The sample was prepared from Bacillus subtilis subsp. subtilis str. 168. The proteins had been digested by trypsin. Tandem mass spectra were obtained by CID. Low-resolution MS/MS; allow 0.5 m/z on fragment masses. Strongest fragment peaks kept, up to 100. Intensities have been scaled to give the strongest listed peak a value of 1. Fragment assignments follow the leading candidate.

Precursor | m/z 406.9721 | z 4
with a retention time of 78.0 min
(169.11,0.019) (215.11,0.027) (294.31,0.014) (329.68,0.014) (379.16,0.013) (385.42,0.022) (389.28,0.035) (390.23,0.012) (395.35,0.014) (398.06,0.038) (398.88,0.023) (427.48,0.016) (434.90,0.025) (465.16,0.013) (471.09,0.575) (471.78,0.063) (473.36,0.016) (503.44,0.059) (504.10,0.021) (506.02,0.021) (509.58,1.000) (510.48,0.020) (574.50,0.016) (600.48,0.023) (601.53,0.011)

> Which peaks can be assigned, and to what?
y7^2 at 434.90, y9^2 at 506.02, y12^3 at 471.09, y13^3 at 509.58, b2 at 215.11

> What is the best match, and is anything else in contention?
VDMRLAAYMTGIRK
Estimated confidence: confident
Other possibilities: none found

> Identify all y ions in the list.
y7, y9, y12 and y13.

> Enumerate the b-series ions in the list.
b2.

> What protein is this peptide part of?
Catabolic NAD-specific glutamate dehydrogenase RocG (rocG, P39633), residues 400 to 413.

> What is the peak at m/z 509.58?
Assignment for m/z 509.58: y13^3, i.e. the last 13 residues (DMRLAAYMTGIRK), charge 3+.